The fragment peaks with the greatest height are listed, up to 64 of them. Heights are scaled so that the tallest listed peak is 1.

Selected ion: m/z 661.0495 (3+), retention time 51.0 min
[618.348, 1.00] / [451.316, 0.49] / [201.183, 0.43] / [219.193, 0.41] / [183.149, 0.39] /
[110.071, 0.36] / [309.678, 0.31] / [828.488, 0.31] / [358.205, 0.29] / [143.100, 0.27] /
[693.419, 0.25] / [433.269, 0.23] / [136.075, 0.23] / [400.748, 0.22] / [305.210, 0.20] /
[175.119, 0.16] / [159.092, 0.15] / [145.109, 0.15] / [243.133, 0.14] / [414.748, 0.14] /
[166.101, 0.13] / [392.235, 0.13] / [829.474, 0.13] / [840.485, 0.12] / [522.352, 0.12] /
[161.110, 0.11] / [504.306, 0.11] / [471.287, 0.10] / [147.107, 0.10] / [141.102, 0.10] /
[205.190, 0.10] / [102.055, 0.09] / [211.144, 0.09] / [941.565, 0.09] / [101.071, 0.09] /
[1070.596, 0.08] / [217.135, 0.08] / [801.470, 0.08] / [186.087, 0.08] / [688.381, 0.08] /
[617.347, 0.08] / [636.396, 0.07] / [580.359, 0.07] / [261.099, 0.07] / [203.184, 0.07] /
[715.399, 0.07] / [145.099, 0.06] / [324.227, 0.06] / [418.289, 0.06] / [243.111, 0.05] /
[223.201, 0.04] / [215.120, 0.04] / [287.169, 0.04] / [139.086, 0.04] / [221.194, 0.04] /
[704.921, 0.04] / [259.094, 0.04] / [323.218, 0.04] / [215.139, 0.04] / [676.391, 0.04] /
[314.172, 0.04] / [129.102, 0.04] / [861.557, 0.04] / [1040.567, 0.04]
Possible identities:
  [iTRAQ8plex]-QANPILEAFGNAK[iTRAQ8plex]	likely
  [iTRAQ8plex]-QANPLLEAFGNAK[iTRAQ8plex]	long shot
Measured neutral mass: 1980.127 Da
Fragment annotation, taking the likeliest candidate:
101.071  Q immonium
102.055  E immonium
305.210  cleaved tag
314.172  internal LEA
324.227  internal PIL
433.269  b1
451.316  y1
504.306  b2
522.352  y2
618.348  b3
636.396  y3
676.391  y4-NH3
693.419  y4
715.399  b4
828.488  b5
840.485  y5
941.565  b6
1040.567  y7

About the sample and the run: Proteolysis: trypsin. Mass spectrometer: Q Exactive.